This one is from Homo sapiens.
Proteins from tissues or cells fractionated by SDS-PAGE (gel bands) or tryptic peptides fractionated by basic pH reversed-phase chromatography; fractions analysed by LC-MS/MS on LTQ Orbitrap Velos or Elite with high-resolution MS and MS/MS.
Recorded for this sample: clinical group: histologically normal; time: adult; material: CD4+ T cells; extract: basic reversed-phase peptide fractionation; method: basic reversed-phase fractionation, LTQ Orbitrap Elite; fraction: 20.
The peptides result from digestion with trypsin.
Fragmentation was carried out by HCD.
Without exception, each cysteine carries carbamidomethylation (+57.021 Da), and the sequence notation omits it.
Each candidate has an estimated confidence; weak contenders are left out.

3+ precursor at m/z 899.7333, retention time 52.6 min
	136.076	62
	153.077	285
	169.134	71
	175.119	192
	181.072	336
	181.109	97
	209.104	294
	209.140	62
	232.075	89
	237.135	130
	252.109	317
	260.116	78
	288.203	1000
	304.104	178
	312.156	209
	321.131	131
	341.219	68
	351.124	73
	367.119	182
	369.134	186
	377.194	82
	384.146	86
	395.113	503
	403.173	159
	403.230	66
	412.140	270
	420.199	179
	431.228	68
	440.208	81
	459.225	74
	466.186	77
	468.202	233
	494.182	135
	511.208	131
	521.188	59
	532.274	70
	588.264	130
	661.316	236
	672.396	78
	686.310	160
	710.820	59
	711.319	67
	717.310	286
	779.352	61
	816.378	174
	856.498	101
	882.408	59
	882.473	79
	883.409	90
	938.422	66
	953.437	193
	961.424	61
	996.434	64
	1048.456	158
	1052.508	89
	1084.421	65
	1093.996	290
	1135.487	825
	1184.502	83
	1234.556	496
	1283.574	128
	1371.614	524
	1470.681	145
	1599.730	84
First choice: (+43.01)-HACVPVDFEEVHVSSNADEEDIR
Match probability: 99%
PTMs: carbamylation on the N-terminus
Elemental formula: C112H169N33O43S
Monoisotopic mass: 2696.1773 Da
Precursor error: +0.3 ppm
Bond coverage: 17 of 22
Measured neutral mass: 2696.178 Da
Residues the ladder does not order: P5-D7, F8-E9, N16-D18
Matched peaks: y2 = 288.203 | y10 = 1135.487 | y12 = 1371.614 | y11 = 1234.556 | b1 = 181.072 | b2 = 252.109 | y19²⁺ = 1093.996 | PVDFEE internal = 717.310 | a1 = 153.077 | b3 = 412.140 | y5 = 661.316 | PVD internal = 312.156 | y1 = 175.119 | y12²⁺ = 686.310 | y9 = 1048.456 | y13 = 1470.681 | b4 = 511.208 | VH internal = 237.135 | PVDFE internal = 588.264 | AC internal = 232.075 | a3 = 384.146 | y14 = 1599.730 | PVDF internal = 459.225 | y4 = 532.274 | y16²⁺ = 938.422 | y3 = 403.230 | VH-CO internal = 209.140 | y8 = 961.424 | DFEE internal = 521.188